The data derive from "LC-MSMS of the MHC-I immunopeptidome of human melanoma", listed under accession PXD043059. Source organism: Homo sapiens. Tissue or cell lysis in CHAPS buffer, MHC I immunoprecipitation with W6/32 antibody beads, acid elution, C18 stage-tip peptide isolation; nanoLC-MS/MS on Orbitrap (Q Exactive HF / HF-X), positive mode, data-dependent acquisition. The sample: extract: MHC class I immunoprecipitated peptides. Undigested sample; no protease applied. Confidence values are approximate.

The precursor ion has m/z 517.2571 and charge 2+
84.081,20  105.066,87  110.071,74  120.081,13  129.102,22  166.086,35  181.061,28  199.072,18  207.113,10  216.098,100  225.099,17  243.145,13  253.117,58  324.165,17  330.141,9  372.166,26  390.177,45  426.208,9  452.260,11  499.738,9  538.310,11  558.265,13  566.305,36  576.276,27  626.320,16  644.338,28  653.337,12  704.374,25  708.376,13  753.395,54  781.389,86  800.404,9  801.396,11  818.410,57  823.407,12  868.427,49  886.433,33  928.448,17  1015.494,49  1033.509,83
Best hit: SQNKSVHSF
Confidence in the match: almost certain
PTMs: none | Monoisotopic mass: 1032.4989 Da | Error: +0.8 ppm | Bonds covered: 6 of 8 | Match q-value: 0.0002 | From protein: Integral membrane protein GPR137B (GPR137B, O60478) | Species: Homo sapiens | Neutral mass: 1032.500 Da
Explained peaks: 84.081 = imm(K-NH3) | 110.071 = imm(H) | 120.081 = imm(F) | 166.086 = y1+ | 199.072 = b2-NH3+ | 216.098 = b2+ | 225.099 = int HS | 243.145 = int NK | 253.117 = y2+ | 324.165 = int SVH | 330.141 = b3+ | 372.166 = y3-H2O+ | 390.177 = y3+ | 426.208 = b8-NH3++ | 452.260 = int KSVH | 558.265 = y5-H2O+ | 576.276 = y5+ | 626.320 = b6-H2O+ | 644.338 = b6+ | 704.374 = y6+ | 753.395 = a7+ | 781.389 = b7+ | 800.404 = y7-H2O+ | 801.396 = y7-NH3+ | 818.410 = y7+ | 868.427 = b8+ | 1033.509 = parent+